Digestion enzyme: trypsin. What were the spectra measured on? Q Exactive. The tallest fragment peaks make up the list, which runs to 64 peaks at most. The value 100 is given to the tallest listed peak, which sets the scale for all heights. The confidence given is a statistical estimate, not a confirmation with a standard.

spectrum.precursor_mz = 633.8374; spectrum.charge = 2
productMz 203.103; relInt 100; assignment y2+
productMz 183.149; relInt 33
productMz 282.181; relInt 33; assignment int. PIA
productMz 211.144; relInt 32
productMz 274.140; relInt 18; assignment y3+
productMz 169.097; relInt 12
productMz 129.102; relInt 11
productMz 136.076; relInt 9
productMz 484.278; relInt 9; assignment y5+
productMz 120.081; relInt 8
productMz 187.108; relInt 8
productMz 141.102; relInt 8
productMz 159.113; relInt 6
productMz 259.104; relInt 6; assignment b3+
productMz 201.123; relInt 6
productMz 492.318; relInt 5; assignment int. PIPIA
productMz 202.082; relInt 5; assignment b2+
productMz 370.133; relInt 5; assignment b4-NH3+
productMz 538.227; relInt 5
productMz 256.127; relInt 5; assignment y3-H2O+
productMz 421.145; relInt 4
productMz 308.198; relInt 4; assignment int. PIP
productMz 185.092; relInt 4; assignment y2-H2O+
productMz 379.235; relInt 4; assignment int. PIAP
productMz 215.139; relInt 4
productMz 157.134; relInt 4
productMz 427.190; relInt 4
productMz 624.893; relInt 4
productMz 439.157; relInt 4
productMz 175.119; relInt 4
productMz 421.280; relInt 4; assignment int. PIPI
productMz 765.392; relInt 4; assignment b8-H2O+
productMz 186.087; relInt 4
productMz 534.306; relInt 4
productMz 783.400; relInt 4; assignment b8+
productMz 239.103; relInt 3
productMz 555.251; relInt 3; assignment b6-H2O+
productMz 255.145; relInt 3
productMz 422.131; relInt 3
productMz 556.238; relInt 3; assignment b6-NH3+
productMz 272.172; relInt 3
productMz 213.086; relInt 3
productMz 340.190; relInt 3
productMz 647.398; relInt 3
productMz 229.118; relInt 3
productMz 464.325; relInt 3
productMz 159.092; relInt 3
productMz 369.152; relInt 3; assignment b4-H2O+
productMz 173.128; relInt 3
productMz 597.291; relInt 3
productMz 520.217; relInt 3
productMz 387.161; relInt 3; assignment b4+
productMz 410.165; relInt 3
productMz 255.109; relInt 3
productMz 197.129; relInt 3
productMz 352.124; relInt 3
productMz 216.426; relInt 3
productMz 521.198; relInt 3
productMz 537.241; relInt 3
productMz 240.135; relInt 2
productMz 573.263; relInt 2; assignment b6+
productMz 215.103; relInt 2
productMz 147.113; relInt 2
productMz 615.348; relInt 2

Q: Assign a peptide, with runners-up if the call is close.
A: SNGQSVPIPIAPS (0.99)

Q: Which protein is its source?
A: Ribosomal protein L24 (AA0117_g412, A0A177DU06, Alternaria alternata), residues 90 to 102.

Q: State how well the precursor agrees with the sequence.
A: Computed m/z 633.8381, giving -1.0 ppm error.